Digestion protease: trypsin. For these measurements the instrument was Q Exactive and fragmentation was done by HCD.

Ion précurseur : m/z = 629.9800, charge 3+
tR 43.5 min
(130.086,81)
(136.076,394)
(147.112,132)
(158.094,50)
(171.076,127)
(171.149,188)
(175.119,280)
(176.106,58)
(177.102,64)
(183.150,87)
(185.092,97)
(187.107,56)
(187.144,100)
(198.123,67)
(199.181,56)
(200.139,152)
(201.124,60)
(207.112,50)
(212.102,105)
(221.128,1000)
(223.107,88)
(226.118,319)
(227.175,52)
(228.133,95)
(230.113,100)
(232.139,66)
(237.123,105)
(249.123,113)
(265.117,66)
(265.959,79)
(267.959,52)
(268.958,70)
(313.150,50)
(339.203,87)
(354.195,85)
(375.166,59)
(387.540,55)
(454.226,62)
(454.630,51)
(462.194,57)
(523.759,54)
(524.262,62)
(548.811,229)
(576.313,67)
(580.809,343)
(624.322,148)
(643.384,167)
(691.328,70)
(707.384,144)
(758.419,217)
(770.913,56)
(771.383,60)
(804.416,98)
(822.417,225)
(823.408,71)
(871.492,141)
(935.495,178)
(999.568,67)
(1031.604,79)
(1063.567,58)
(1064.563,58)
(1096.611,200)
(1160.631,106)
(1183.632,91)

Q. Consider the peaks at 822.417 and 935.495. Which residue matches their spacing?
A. The peaks are 113.078 apart, matching leucine or isoleucine (L/I) with residue mass 113.084.

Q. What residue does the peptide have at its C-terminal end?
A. That is arginine (R).

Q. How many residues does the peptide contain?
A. 16 residues.

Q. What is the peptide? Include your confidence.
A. TFQTYSPQIDSM(+15.99)AVKR
Certainty: almost certain

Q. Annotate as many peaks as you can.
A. imm. Y 136.076 | y1-NH3 158.094 | y1 175.119 | SP internal 185.092 | PQ-CO internal 198.123 | QT-H2O internal 212.102 | a2 221.128 | PQ internal 226.118 | QT internal 230.113 | TY-CO internal 237.123 | b2 249.123 | TY internal 265.117 | SPQ internal 313.150 | PQI internal 339.203 | y6 2+ 354.195 | PQID internal 454.226 | y10-CH4SO 2+ 548.811 | y10 2+ 580.809 | y11 2+ 624.322 | y6-CH4SO 643.384 | y6 707.384 | y7 822.417 | y8-CH4SO 871.492 | y8 935.495 | y9 1063.567 | y9 iso1 1064.563 | y10-CH4SO 1096.611

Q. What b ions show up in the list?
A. b2.

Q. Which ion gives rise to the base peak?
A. The ion observed at m/z 221.128 is a2. It represents the first 2 residues (TF), charge 1+, minus CO.

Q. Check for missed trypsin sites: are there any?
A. Missed after K15; count 1.

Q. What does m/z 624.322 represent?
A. Peak m/z 624.322 -> y11 2+: the last 11 residues (SPQIDSMAVKR), charge 2+.